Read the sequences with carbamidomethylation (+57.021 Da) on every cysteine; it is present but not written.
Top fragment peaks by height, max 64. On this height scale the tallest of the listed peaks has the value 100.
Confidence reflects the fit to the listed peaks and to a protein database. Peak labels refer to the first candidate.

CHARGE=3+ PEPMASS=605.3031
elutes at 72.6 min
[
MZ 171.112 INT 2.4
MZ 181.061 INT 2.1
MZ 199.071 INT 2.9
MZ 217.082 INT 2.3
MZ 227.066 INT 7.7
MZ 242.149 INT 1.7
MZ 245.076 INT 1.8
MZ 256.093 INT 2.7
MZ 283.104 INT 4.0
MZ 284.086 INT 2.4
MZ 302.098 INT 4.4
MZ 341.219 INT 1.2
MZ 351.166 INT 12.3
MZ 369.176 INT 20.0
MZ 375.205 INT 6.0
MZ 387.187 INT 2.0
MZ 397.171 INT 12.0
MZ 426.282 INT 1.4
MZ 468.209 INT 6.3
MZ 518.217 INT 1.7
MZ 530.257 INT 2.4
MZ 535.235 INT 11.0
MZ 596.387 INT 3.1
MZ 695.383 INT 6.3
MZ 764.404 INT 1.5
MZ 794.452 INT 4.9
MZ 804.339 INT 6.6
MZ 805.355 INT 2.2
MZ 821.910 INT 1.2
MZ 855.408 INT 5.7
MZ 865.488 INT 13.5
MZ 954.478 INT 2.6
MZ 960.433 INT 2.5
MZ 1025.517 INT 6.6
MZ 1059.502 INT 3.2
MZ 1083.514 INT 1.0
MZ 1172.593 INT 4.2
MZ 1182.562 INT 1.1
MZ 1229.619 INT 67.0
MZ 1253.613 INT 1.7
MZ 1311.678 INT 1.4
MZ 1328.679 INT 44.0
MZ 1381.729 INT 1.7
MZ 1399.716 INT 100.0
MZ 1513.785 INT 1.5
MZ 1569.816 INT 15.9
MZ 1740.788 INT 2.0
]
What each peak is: 1399.72 y13, 1229.62 y11, 1328.68 y12, 1569.82 y15, 397.17 b4-H2O, 535.24 y4, 227.07 b2-H2O, 804.34 y7, 468.21 b5-H2O, 375.21 y3, 302.10 b3, 1172.59 y10, 1059.50 y9, 960.43 y8, 284.09 b3-H2O, 171.11 internal GI, 530.26 y9^2, 217.08 a2, 245.08 b2, 242.15 internal GIA, 426.28 internal GLVR, 341.22 internal GIAV
Best candidate: EN[Deamidated]GIAVGLVRPGDCPMK (0.95)
Modifications: deamidation on N2
Precursor error: +0.7 ppm
Matched intensity: 74%
Bonds covered: 11 of 16
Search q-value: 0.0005
Order not shown by the fragments: E1-N2, P11-D13, P15-K17

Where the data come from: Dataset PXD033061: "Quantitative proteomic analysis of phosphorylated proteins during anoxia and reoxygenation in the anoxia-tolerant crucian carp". Sample species: Carassius carassius. Sample conditions: material: brain; extract: phosphopeptides (TiO2 enrichment). Digestion enzyme: trypsin. MS instrument: Q Exactive.